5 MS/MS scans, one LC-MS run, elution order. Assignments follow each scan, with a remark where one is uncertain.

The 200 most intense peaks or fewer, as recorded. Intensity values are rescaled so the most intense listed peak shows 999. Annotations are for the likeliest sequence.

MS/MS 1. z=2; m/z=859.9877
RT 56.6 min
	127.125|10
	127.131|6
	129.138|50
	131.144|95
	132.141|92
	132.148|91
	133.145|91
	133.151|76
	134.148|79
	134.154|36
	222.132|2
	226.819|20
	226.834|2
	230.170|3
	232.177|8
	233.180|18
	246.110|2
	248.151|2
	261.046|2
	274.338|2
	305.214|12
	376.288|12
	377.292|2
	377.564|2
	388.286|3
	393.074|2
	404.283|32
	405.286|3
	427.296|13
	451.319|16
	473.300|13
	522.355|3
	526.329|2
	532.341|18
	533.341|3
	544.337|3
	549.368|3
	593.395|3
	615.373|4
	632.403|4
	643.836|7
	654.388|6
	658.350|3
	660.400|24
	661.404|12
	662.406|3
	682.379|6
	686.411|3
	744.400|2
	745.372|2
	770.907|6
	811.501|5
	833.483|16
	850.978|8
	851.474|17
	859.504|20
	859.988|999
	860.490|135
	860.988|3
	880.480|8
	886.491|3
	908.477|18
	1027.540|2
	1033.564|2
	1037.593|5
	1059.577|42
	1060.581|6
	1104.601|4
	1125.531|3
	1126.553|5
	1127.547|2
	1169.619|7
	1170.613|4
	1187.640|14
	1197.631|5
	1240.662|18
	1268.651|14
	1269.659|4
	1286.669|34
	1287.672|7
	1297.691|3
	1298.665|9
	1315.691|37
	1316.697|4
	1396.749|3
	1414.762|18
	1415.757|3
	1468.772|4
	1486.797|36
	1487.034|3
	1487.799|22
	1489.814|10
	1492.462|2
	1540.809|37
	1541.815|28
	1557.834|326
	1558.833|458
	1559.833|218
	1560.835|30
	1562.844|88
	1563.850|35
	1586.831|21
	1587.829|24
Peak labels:
859.988,precursor++
860.490,precursor++ isotope
131.144,reporter ion
132.141,reporter ion
133.145,reporter ion
132.148,reporter ion
134.148,reporter ion
133.151,reporter ion
129.138,reporter ion
1059.577,y7
1315.691,y9
134.154,reporter ion
404.283,b1
660.400,b3
908.477,b5
532.341,b2
1240.662,a9
851.474,precursor-NH3++
451.319,y1
1268.651,b9
1187.640,y8
305.214,tag ion
376.288,a1
661.404,b3 isotope
127.125,reporter ion
1298.665,y9-NH3
850.978,precursor-H2O++
880.480,a5
1169.619,y8-H2O
1060.581,y7 isotope
127.131,reporter ion
811.501,y5
1197.631,b8
632.403,a3
1269.659,b9 isotope
1316.697,y9 isotope
1170.613,y8-H2O isotope
658.350,y9++
662.406,b3 2nd isotope
1297.691,y9-H2O
860.988,precursor++ 2nd isotope
405.286,b1 isotope
593.395,y3
522.355,y2
533.341,b2 isotope
377.292,a1 isotope
Top candidate: [TMTpro]-VQQPEFAAAK[TMTpro] and a sodium ion in place of a proton (+21.982 Da), position not fixed by the fragments
Assignment confidence: 0.90

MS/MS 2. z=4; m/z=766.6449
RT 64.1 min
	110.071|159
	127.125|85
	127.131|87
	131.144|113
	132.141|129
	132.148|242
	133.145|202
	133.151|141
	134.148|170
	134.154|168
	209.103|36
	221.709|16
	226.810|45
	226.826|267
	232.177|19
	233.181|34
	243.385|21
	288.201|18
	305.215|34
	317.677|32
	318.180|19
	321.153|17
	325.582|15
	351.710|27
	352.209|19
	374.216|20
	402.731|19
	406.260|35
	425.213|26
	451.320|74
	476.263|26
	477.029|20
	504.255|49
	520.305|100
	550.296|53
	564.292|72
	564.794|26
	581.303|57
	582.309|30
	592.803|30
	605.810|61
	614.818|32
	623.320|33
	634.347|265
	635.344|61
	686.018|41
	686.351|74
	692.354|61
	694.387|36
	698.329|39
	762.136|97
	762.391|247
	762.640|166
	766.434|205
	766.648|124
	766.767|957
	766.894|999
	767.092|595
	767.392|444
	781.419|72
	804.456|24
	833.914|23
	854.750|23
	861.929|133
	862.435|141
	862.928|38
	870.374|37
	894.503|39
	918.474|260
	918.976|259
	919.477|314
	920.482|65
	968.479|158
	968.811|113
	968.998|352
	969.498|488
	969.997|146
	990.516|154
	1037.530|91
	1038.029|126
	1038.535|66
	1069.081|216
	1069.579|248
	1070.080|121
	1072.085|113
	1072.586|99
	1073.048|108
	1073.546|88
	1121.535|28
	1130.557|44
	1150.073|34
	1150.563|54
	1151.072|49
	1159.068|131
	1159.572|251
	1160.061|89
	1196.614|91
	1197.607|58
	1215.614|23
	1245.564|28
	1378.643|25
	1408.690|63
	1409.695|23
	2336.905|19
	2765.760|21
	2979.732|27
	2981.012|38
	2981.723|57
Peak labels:
969.498,y18++ isotope
968.998,y18++
919.477,y17++ 2nd isotope
634.347,b3
918.474,y17++
918.976,y17++ isotope
1159.572,y22++ isotope
762.391,precursor-NH3++++
132.148,reporter ion
133.145,reporter ion
134.148,reporter ion
134.154,reporter ion
762.640,precursor-NH3++++ isotope
110.071,immonium H
990.516,b7
969.997,y18++ 2nd isotope
133.151,reporter ion
862.435,y16++ isotope
861.929,y16++
1159.068,y22++
132.141,reporter ion
1038.029,y19++ isotope
766.648,precursor++++
131.144,reporter ion
1073.048,y20++
520.305,b2
762.136,precursor-H2O++++
1037.530,y19++
1196.614,y11
1073.546,y20++ isotope
127.131,reporter ion
127.125,reporter ion
564.292,b8++
781.419,y7
1038.535,y19++ 2nd isotope
1408.690,y13
635.344,b3 isotope
605.810,b9-H2O++
1197.607,y11 isotope
581.303,y5
1150.563,y22-NH3++
1151.072,y22-NH3++ isotope
1130.557,y21++
894.503,y8
694.387,y6
209.103,internal AH
406.260,b1
305.215,tag ion
1150.073,y22-H2O++
623.320,b15+++
614.818,b9++
582.309,y5 isotope
425.213,y3
564.794,b8++ isotope
804.456,b5
1409.695,y13 isotope
1215.614,y23++
321.153,y2-NH3
Top candidate: [TMTpro]-TNNIGDAHTIGTRPDNGMLSLGVSYR
Assignment confidence: 0.99
Matched intensity: 54%
Order not shown by the fragments: G11-R13, P14-D15, N16-M18, G22-V23, S24-R26

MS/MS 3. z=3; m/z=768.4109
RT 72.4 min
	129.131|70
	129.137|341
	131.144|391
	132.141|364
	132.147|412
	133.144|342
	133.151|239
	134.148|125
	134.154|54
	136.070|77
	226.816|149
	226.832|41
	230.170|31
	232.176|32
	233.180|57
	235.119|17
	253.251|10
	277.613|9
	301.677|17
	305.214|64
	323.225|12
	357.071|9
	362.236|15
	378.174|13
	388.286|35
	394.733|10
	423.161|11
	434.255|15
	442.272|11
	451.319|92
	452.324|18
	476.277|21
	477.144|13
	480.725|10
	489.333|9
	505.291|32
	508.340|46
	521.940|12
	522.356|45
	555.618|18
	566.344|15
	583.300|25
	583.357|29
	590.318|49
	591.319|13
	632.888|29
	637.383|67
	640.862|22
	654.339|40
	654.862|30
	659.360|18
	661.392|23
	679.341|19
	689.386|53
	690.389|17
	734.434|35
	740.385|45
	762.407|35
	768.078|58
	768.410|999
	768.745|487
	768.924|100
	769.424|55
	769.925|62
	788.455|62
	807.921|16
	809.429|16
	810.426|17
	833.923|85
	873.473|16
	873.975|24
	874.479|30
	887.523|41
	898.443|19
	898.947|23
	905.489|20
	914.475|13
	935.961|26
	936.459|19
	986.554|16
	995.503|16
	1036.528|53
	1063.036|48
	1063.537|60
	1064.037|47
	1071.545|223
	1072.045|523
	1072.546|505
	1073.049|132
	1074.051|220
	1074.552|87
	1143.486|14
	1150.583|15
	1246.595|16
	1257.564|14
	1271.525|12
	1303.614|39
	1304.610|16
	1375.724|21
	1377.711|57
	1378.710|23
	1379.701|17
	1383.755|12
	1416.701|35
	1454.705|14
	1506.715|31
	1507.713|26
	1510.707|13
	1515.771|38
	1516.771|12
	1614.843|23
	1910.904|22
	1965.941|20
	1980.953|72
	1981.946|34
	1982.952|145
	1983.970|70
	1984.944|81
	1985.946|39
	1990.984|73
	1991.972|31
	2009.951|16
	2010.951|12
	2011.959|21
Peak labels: -
Top candidate: unidentified

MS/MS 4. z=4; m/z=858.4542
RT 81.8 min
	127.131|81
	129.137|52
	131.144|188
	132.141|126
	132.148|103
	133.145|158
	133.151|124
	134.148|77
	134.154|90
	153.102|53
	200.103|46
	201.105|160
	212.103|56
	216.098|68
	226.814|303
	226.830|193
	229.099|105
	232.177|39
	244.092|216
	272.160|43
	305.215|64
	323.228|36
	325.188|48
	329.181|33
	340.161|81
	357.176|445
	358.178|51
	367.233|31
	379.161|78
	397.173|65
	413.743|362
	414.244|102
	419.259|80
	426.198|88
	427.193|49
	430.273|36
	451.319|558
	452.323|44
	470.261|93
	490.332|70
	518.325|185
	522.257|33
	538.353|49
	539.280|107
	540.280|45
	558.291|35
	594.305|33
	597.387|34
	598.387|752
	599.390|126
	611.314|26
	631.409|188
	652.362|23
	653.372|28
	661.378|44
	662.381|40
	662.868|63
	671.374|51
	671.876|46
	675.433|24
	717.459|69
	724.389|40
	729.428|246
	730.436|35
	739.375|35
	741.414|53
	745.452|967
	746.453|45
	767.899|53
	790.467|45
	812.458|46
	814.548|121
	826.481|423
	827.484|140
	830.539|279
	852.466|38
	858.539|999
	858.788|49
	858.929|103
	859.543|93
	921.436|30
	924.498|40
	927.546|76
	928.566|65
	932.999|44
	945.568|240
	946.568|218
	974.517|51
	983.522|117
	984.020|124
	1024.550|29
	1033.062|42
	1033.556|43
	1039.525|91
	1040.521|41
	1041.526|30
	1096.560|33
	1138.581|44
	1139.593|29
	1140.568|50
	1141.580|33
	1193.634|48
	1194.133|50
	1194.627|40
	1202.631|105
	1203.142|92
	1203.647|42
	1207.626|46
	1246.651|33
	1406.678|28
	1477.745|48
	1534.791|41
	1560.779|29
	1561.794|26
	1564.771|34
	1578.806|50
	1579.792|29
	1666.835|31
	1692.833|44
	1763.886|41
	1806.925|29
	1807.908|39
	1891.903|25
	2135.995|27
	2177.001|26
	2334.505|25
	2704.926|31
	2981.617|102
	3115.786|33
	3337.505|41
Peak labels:
598.387,y2
451.319,y1
357.176,b3
826.481,y4
413.743,y4++
729.428,y3
244.092,b2
131.144,reporter ion
201.105,internal PM-CO
133.145,reporter ion
827.484,y4 isotope
132.141,reporter ion
599.390,y2 isotope
984.020,y15++ isotope
133.151,reporter ion
983.522,y15++
539.280,b5-H2O
1202.631,y19++
229.099,internal PM
132.148,reporter ion
414.244,internal TGVR
470.261,b4
1203.142,y19++ isotope
134.154,reporter ion
340.161,internal PNQ
127.131,reporter ion
134.148,reporter ion
216.098,a2
305.215,tag ion
212.103,internal PN
741.414,b7
767.899,y11-H2O++
129.137,reporter ion
358.178,b3 isotope
974.517,y15-H2O++
1194.133,y19-H2O++ isotope
427.193,internal QSPN
1193.634,y19-H2O++
812.458,b8
200.103,internal AQ
540.280,internal PNQVT
452.323,y1 isotope
932.999,y14++
272.160,internal SLA
1033.556,y16++ isotope
1033.062,y16++
1203.647,y19++ 2nd isotope
1534.791,y11-H2O
1194.627,y19-H2O++ 2nd isotope
724.389,b7-NH3
730.436,y3 isotope
329.181,a3
1024.550,y6-H2O
652.362,b6-H2O
Top candidate: NELLSLAAQSPNQVTGVRPNGLEDTPMFK[TMTpro]
Assignment confidence: 0.99
Matched intensity: 49%
Order not shown by the fragments: N1-E2, S5-A7, Q9-S10, P11-Q13, G16-T25

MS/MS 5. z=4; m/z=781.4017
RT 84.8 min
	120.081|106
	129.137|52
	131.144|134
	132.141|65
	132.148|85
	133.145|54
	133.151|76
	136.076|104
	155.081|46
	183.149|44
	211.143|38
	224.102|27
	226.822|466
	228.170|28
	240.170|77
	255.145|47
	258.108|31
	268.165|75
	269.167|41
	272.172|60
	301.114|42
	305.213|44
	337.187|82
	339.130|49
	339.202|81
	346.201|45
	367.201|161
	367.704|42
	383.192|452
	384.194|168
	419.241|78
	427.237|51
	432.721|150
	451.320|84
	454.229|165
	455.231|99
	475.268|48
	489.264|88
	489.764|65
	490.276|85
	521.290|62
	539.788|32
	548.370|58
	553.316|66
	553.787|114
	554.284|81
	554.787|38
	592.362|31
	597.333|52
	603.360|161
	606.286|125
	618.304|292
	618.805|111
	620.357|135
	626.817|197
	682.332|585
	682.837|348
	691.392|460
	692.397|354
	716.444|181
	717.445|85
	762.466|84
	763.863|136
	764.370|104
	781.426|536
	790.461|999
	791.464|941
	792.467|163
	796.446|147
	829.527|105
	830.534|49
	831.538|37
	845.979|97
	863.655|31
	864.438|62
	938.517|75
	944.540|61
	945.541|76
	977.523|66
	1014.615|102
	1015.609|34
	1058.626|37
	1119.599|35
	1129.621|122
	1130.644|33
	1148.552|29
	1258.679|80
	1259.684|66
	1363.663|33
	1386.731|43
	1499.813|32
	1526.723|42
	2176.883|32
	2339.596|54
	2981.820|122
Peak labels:
682.332,b8++
682.837,b8++ isotope
618.304,b7++
716.444,y6
603.360,y5
367.201,b3++
432.721,b4++
763.863,b9++
131.144,reporter ion
1129.621,y10
553.787,b6++
618.805,b7++ isotope
120.081,immonium F
829.527,y7
764.370,b9++ isotope
136.076,immonium Y
1014.615,y9
489.264,b5++
717.445,y6 isotope
490.276,y4
132.148,reporter ion
339.202,internal PLQ
554.284,b6++ isotope
1258.679,y11
419.241,y3
133.151,reporter ion
1259.684,y11 isotope
977.523,b5
132.141,reporter ion
489.764,b5++ isotope
864.438,b4
272.172,y2
133.145,reporter ion
129.137,reporter ion
830.534,y7 isotope
255.145,y2-NH3
305.213,tag ion
1386.731,y12
367.704,b3++ isotope
1526.723,b9
301.114,internal N[Deamidated]GQ
554.787,b6++ 2nd isotope
831.538,y7 2nd isotope
1363.663,b8
1499.813,y13
Top candidate: [TMTpro]-YHQMLEEQYPLQEN[Deamidated]GQILLAFPR
Assignment confidence: 0.98
Matched intensity: 39%
Order not shown by the fragments: Y1-Q3, G15-Q16, P22-R23

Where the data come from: The protein sample was treated with trypsin for digestion. The instrument in this experiment was Orbitrap Fusion Lumos.